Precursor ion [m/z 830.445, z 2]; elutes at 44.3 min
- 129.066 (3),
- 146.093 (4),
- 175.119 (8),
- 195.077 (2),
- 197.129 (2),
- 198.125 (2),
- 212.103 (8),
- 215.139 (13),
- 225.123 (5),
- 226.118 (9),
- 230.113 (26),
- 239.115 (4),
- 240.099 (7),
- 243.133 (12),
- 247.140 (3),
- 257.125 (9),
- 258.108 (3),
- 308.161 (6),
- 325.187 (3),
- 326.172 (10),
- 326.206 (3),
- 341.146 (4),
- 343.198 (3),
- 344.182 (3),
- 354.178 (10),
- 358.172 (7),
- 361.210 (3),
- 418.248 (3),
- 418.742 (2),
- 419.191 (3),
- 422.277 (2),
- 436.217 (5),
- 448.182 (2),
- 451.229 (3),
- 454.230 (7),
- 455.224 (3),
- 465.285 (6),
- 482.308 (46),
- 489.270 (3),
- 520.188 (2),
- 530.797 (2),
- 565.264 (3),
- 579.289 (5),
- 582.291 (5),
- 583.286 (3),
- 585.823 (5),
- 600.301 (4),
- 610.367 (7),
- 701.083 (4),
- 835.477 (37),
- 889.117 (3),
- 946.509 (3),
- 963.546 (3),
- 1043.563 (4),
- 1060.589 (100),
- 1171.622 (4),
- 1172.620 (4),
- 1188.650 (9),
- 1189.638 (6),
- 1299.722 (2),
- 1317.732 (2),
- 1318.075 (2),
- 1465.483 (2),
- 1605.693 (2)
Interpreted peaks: y1 +R (175.119), y4 +PPL (482.308), y5 +Q (610.367), y7 +PQ (835.477), y7(2+) (418.248), y8 +Q (963.546), y9 +P (1060.589), y9(2+) (530.797), y10 +Q (1188.650), b2 +EL (243.133), b3 +T (344.182), b5 +QQ (600.301), y4-NH3 (465.285), y8-NH3 (946.509), y9-NH3 (1043.563), y10-NH3 (1171.622), b2-H2O (225.123), b3-H2O (326.172), b4-H2O (454.230), b5-H2O (582.291), a2 (215.139), internal QP-CO (198.125), internal TQ-H2O (212.103), internal QP (226.118), internal TQ (230.113), internal QQ (257.125), internal LTQ-H2O (325.187), internal LTQ (343.198), internal QQP (354.178), internal TQQ (358.172), internal QPQP (451.229), internal TQQP (455.224), internal PQPQQ (579.289), y10-NH3 iso1 (1172.620)
Putative IDs:
* ELTQQPQPQQPPLR (confident)
Modified residues: none
Elemental formula: C72H118N22O23
Calculated mass: 1658.8740 Da
Backbone bonds with an ion: 9 of 13
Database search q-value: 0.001
Precursor neutral mass: 1658.875 Da

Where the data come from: Proteolytic enzyme: trypsin.